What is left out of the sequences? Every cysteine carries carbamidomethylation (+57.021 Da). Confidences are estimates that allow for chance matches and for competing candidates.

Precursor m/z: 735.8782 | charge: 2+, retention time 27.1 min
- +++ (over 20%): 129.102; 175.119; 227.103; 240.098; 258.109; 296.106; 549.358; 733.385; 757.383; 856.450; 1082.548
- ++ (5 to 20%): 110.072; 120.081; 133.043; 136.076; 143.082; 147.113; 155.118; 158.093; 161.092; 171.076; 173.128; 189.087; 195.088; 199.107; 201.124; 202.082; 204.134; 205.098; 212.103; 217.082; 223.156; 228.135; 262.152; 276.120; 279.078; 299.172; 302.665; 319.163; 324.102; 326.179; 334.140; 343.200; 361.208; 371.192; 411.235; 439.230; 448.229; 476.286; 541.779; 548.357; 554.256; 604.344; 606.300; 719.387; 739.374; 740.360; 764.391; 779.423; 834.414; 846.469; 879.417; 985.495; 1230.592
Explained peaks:
147.113	y1 +K
204.134	y2 +G
319.163	y3 +D
757.383	y7
856.450	y8 +V
985.495	y9 +E
1082.548	y10 +P
541.779	y10 2+
189.087	b2 +TS
276.120	b3 +S
129.102	y1-H2O
739.374	y7-H2O
740.360	y7-NH3
171.076	b2-H2O
258.109	b3-H2O
371.192	b4-H2O
161.092	a2
439.230	internal-PNNI
554.256	internal-PNNID
Best match: TSSIPEVPNNIDGK
Certainty: 99%
Also possible: none
Modifications: none; Calculated mass: 1469.7362 Da; Precursor error: +3.8 ppm; Share of listed intensity explained: 43%; Backbone bonds with an ion: 9 of 13; From protein: Nervous system adducin (EmuJ_000240700, A0A087W1R4); Protein's organism: Echinococcus multilocularis; Measured neutral mass: 1469.742 Da; Stretches of unproven order: T1-S2, P8-I11

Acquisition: The origin of the sample is Echinococcus multilocularis. The sample: material: metacestode vesicle tissue; method: nanoLC C18, Q Exactive, data-dependent label-free. Digestion: trypsin. Fragmentation | HCD.